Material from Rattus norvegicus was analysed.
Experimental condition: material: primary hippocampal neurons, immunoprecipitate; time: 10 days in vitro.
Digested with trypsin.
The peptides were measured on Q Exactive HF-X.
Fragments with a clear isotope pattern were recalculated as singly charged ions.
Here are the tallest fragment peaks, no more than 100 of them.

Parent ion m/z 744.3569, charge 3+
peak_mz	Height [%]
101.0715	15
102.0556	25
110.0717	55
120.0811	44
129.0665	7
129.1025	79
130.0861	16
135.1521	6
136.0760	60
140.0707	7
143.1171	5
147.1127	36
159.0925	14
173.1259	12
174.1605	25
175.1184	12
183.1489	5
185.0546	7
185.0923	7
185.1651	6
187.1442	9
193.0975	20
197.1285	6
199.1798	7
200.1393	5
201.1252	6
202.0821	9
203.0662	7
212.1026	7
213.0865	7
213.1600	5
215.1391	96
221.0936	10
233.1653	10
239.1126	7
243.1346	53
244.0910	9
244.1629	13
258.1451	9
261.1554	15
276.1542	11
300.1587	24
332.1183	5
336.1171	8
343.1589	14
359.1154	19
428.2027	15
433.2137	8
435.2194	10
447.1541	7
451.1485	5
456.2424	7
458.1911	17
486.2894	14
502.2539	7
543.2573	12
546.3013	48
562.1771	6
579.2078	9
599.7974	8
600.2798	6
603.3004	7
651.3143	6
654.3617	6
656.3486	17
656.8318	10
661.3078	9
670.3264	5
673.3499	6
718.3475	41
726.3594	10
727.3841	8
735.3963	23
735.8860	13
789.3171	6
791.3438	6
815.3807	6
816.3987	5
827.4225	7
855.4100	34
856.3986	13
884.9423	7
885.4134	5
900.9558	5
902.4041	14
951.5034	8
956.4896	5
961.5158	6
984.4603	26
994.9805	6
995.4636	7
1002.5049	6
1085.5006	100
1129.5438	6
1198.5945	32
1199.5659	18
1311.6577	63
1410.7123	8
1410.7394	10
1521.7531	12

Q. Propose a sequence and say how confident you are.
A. IEGYDDQVLITEHGDLGNSR
Confidence: 0.99
Not ruled out: n/a

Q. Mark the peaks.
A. immonium Q at 101.0715, immonium E at 102.0556, immonium H at 110.0717, immonium Y at 136.0760, y1 at 175.1184, internal-VL-CO at 185.1651, internal-GY-CO at 193.0975, internal-NS at 202.0821, internal-VL at 213.1600, a2 at 215.1391, internal-GY at 221.0936, b2 at 243.1346, b3 at 300.1587, y8(2+) at 428.2027, y4 at 433.2137, internal-GYDD at 451.1485, internal-DDQV at 458.1911, y10(2+) at 543.2573, y5 at 546.3013, y11(2+) at 599.7974, y12(2+) at 656.3486, y7 at 718.3475, y15(2+) at 827.4225, y8 at 855.4100, y16(2+) at 884.9423, b8-H2O at 902.4041, y9 at 984.4603, y18(2+) at 994.9805, y10 at 1085.5006, b10-NH3 at 1129.5438, y11 at 1198.5945, y12 at 1311.6577, y13 at 1410.7394, y14-NH3 at 1521.7531

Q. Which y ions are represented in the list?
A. y1, y4, y5, y7, y8, y9, y10, y11, y12, y13, y15, y16 and y18.

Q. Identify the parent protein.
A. F-actin-capping protein subunit alpha-1 (Capza1, B2GUZ5), residues 67 to 86; number of other genes with the same peptide: 1.

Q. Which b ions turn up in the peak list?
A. b2 and b3.